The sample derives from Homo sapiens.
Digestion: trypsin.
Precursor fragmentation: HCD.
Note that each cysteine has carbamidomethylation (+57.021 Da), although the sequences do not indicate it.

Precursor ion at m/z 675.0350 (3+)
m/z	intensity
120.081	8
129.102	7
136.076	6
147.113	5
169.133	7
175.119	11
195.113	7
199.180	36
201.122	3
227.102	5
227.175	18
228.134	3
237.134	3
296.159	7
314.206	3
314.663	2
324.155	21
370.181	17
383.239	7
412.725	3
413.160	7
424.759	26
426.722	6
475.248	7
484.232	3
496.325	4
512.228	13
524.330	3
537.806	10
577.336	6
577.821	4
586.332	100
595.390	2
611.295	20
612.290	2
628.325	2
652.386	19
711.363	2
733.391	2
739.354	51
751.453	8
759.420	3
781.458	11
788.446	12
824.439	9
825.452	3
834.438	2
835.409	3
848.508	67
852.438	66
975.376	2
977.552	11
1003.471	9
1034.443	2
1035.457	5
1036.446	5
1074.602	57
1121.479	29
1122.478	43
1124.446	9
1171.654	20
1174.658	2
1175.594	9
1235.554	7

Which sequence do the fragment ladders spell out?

Precursor m/z 675.0350 at 3+ works out to 2022.083 Da neutral mass.

The y series goes from the C-terminus, and its starting value is water plus a proton (19.018):
y1 175.119: +156.101 = R
y? 524.330: +349.211 = a stretch that the mass alone does not identify
y? 652.386: +128.056 = Q
y? 751.453: +99.067 = V
y? 848.508: +97.055 = P
y? 977.552: +129.044 = E
y? 1074.602: +97.050 = P
y? 1171.654: +97.052 = P
Delta mass, final y ion to intact peptide (MH+): 851.44 = a stretch that the mass alone does not identify

b ions: N-terminus first, starting mass one proton (1.007):
b? 413.160: +412.153 = a stretch that the mass alone does not identify
b? 512.228: +99.068 = V
b? 611.295: +99.067 = V
b? 739.354: +128.059 = Q
b? 852.438: +113.084 = L/I
b? 1175.594: +323.156 = a gap, perhaps H + W

Putting the steps together: [gap 412.153]VVQLPPEPVQ[gap 349.211]R. This is not a full sequence. Read L as L or I.

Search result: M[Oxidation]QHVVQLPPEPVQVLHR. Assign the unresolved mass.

412.153 Da is M[Oxidation]QH, whose residues add up to 412.153.
349.211 Da is VLH, whose residues add up to 349.211.
Total: 2022.083 Da calculated, 2022.083 Da from the precursor.

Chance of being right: 99%
Interpreted peaks: {"586.332": "y10++", "848.508": "y7", "852.438": "b7", "1074.602": "y9", "739.354": "b6", "424.759": "y7++", "324.155": "internal PPE", "1171.654": "y10", "611.295": "b5", "652.386": "y5", "370.181": "b6++", "512.228": "b4", "788.446": "b7-CH4SO", "977.552": "y8", "175.119": "y1", "537.806": "y9++", "1175.594": "b10", "824.439": "a7", "751.453": "y6", "475.248": "b8++", "413.160": "b3", "195.113": "internal PP", "426.722": "b7++", "227.102": "internal PE", "577.821": "y10-NH3++", "484.232": "a4", "524.330": "y4", "835.409": "b7-NH3", "228.134": "internal VQ", "237.134": "internal HV", "711.363": "a6"}